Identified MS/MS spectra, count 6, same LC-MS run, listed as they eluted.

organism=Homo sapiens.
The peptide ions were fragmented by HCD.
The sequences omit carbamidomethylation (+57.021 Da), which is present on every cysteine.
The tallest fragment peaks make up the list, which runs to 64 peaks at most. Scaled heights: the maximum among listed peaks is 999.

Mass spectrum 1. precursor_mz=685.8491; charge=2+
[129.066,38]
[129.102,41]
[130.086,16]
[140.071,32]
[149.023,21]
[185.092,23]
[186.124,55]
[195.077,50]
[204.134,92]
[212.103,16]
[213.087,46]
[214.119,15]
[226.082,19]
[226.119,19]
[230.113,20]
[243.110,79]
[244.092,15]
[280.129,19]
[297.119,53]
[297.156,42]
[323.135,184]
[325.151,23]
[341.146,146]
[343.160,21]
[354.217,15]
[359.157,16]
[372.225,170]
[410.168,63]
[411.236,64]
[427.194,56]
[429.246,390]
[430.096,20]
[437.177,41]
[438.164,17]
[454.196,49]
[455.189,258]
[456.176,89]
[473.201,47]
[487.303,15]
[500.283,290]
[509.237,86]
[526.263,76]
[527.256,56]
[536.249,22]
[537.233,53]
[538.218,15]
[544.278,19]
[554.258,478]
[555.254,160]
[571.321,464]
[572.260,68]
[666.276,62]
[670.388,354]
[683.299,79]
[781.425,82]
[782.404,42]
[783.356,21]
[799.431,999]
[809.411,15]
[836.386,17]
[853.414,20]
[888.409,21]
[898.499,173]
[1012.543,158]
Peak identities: internal AG = 129.066 | y1-H2O = 129.102 | y1-NH3 = 130.086 | y2-H2O = 186.124 | y2 = 204.134 | internal TQ-H2O = 212.103 | b2-H2O = 213.087 | internal NV = 214.119 | internal AGP = 226.119 | internal TQ = 230.113 | internal QN = 243.110 | internal AAGP = 297.156 | internal NVE-H2O = 325.151 | b3-H2O = 341.146 | internal NVE = 343.160 | y4-H2O = 354.217 | b3 = 359.157 | y4 = 372.225 | y5 = 429.246 | b4-H2O = 455.189 | b4-NH3 = 456.176 | b4 = 473.201 | y6 = 500.283 | b5-H2O = 554.258 | y7 = 571.321 | y8 = 670.388 | b6-H2O = 683.299 | y9-H2O = 781.425 | y9-NH3 = 782.404 | b7-NH3 = 783.356 | y9 = 799.431 | y10 = 898.499 | y11 = 1012.543
Peptide candidates:
  ETQNVEVAAGPAGK 99%
Mods: none

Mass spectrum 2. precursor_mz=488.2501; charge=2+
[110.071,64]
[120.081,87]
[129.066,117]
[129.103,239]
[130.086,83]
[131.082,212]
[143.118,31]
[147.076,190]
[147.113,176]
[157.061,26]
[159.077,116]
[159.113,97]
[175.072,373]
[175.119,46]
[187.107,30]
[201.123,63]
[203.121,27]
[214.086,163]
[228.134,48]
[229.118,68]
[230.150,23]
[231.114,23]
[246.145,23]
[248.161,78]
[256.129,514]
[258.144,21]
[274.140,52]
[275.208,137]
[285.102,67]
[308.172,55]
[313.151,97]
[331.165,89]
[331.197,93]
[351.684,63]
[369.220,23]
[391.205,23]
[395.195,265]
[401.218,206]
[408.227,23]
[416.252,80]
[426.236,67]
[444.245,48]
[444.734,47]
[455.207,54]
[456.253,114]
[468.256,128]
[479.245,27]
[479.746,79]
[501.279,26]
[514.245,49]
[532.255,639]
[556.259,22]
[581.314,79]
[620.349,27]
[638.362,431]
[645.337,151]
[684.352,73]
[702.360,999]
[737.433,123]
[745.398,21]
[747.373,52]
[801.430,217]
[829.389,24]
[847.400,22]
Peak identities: imm H = 110.071 | y1-H2O = 129.103 | y1-NH3 = 130.086 | a2 = 147.076 | y1 = 147.113 | b2-H2O = 157.061 | internal SV-CO = 159.113 | b2 = 175.072 | internal SV = 187.107 | y2-H2O = 230.150 | a3 = 246.145 | y2 = 248.161 | b3-H2O = 256.129 | b3 = 274.140 | internal HM(+15.99) = 285.102 | internal GLH = 308.172 | b4-H2O = 313.151 | b4 = 331.165 | y3-CH4SO = 331.197 | y6 2+ = 351.684 | y7-CH4SO 2+ = 369.220 | y3 = 395.195 | y7 2+ = 401.218 | a5 = 416.252 | b5-H2O = 426.236 | b5 = 444.245 | y8 2+ = 444.734 | internal GLHM(+15.99) = 455.207 | parent-CH4SO 2+ = 456.253 | y4-CH4SO = 468.256 | parent-H2O 2+ = 479.245 | y4-H2O = 514.245 | y4 = 532.255 | y6-CH4SO = 638.362 | y5 = 645.337 | y6-H2O = 684.352 | y6 = 702.360 | y7-CH4SO = 737.433 | y7 = 801.430 | b8 = 829.389
Peptide candidates:
  SSVGLHM(+15.99)TK 99%
Mods: oxidation on M7

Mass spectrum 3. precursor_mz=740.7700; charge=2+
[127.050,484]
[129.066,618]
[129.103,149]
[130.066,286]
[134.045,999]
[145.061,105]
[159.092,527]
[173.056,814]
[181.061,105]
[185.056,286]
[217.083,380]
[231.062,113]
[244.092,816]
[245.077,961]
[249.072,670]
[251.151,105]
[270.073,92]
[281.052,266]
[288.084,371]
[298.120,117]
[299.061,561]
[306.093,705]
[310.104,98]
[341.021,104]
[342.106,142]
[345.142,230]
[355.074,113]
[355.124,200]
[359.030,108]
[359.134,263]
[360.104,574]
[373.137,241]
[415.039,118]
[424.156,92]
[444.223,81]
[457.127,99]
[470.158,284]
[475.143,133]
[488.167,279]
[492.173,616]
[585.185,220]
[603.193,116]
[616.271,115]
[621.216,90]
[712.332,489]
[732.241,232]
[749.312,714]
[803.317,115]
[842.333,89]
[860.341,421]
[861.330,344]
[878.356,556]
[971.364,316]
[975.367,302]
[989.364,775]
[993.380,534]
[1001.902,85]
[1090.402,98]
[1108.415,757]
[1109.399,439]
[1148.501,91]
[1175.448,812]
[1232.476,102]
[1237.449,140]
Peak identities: b2 = 129.066 | y1 = 134.045 | internal GD-CO = 145.061 | imm W = 159.092 | internal GD = 173.056 | internal DE-CO = 217.083 | y2-H2O = 231.062 | b3 = 244.092 | internal DE = 245.077 | y2 = 249.072 | y3-H2O = 288.084 | y3 = 306.093 | a4 = 345.142 | b4-H2O = 355.124 | internal WGD = 359.134 | internal DED = 360.104 | b4 = 373.137 | internal KEW = 444.223 | b5-H2O = 470.158 | b5 = 488.167 | y4 = 492.173 | b6-H2O = 585.185 | b6 = 603.193 | y5 = 621.216 | b7 = 732.241 | y6 = 749.312 | b8 = 860.341 | y7-NH3 = 861.330 | y7 = 878.356 | b9-H2O = 971.364 | y8-H2O = 975.367 | b9 = 989.364 | y8 = 993.380 | y9-H2O = 1090.402 | y9 = 1108.415 | b10 = 1175.448 | b11 = 1232.476 | y10 = 1237.449
Peptide candidates:
  GADEDDEKEWGDD 99%
Mods: none

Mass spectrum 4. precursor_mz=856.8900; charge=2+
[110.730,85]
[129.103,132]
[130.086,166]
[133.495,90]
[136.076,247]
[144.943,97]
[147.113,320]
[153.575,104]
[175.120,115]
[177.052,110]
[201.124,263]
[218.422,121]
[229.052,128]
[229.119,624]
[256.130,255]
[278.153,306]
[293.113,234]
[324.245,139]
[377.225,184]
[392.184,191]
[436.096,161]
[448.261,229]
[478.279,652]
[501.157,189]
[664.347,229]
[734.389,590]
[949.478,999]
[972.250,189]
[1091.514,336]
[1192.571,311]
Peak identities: y1-H2O = 129.103 | y1-NH3 = 130.086 | imm Y = 136.076 | y1 = 147.113 | a2 = 201.124 | b2 = 229.119 | y2 = 278.153 | internal EY = 293.113 | y3 = 377.225 | b3 = 392.184 | y4 = 448.261 | y7 = 734.389 | y9 = 949.478 | y11 = 1192.571
Peptide candidates:
  VEYENESQASQAVMK 99%
Mods: none

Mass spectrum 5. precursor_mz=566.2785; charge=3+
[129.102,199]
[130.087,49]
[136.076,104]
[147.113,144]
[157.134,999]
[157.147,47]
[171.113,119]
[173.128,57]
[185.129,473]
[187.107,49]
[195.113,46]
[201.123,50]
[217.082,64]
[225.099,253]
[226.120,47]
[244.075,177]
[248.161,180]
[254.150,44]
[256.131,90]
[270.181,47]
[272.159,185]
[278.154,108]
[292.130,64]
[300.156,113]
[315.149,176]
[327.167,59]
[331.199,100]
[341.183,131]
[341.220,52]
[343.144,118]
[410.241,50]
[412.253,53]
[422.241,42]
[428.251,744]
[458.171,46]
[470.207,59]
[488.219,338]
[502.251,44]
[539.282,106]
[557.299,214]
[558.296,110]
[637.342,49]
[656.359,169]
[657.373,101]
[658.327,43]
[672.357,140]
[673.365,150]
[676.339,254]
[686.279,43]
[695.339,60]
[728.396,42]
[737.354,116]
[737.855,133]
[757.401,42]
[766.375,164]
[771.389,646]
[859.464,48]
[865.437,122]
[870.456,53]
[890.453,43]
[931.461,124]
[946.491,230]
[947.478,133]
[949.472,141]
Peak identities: y1-H2O = 129.102 | y1-NH3 = 130.087 | y1 = 147.113 | internal GPA = 226.120 | y3 = 331.199 | y4-H2O = 410.241 | y4 = 428.251 | y5-H2O = 539.282 | y5 = 557.299 | y6 = 656.359 | y7 = 771.389 | y8 = 870.456
Peptide candidates:
  (+43.01)-AGPAGKCAAVDVEPPSK 90%
Mods: carbamylation on the N-terminus

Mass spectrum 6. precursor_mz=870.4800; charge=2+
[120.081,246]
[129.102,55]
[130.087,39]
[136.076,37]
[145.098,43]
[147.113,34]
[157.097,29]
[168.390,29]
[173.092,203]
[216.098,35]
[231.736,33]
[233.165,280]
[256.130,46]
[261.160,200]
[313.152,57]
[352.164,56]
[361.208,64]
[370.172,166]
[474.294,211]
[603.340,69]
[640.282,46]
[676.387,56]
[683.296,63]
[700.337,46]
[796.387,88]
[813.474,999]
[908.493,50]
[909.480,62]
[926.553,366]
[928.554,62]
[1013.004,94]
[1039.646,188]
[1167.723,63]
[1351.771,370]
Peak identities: y1-H2O = 129.102 | y1-NH3 = 130.087 | a2 = 145.098 | y1 = 147.113 | b2 = 173.092 | internal TN = 216.098 | b3-H2O = 256.130 | internal TNP = 313.152 | y3 = 361.208 | b4-H2O = 370.172 | y4 = 474.294 | y5 = 603.340 | y12 2+ = 676.387 | b7-NH3 = 683.296 | b7 = 700.337 | b8-NH3 = 796.387 | y7 = 813.474 | b9-H2O = 908.493 | b9-NH3 = 909.480 | y8 = 926.553 | y9 = 1039.646 | y12 = 1351.771
Peptide candidates:
  ATTNPSQLLPLELVDK via the M+1 peak 90%
Mods: none